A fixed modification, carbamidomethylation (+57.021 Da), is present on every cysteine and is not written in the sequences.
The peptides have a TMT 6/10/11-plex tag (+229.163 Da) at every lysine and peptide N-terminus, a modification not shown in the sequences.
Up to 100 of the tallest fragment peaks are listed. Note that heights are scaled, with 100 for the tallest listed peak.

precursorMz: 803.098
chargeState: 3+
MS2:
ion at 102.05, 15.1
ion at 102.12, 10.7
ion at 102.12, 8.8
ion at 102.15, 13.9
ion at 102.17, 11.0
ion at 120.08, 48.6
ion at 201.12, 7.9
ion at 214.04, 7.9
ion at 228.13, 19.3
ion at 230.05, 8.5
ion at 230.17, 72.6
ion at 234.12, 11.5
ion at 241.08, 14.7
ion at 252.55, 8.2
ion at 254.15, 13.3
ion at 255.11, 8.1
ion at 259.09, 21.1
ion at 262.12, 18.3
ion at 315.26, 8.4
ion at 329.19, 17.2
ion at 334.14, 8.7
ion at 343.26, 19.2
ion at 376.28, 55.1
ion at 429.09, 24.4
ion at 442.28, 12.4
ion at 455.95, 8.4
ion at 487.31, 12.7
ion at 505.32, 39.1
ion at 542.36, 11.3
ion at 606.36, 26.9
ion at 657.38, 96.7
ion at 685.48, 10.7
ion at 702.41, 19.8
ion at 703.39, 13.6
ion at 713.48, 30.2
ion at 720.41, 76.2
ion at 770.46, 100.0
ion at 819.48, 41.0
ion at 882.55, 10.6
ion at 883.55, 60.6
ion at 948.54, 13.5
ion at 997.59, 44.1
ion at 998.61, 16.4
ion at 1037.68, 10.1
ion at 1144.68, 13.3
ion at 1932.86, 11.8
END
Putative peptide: VNVDIINFGEEEVNTEK
Estimated confidence: firm
Modified residues: only the fixed ones; Chemical formula: C100[13C]8H173N23[15N]2O36; Calculated mass: 2406.2684 Da; Bonds covered: 10 of 16; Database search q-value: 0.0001; From protein: 26S proteasome non-ATPase regulatory subunit 4 (Psmd4, A6K2U1); Species: Rattus norvegicus; Order not shown by the fragments: V1-V3, F8-E12
Labelled peaks: 102.05 (immonium E) | 120.08 (immonium F) | 228.13 (internal-IN) | 230.17 (cleaved tag) | 234.12 (internal-NF-CO) | 241.08 (internal-EE-H2O) | 259.09 (internal-EE) | 262.12 (internal-NF) | 334.14 (internal-FGE) | 376.28 (y1) | 487.31 (y2-H2O) | 505.32 (y2) | 542.36 (b3) | 606.36 (y3) | 657.38 (b4) | 702.41 (y4-H2O) | 720.41 (y4) | 770.46 (b5) | 819.48 (y5) | 883.55 (b6) | 997.59 (b7)

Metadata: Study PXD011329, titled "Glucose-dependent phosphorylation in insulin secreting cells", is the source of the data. Species: Rattus norvegicus. Peptides were generated by digestion with trypsin. Spectrometer: LTQ Orbitrap Elite.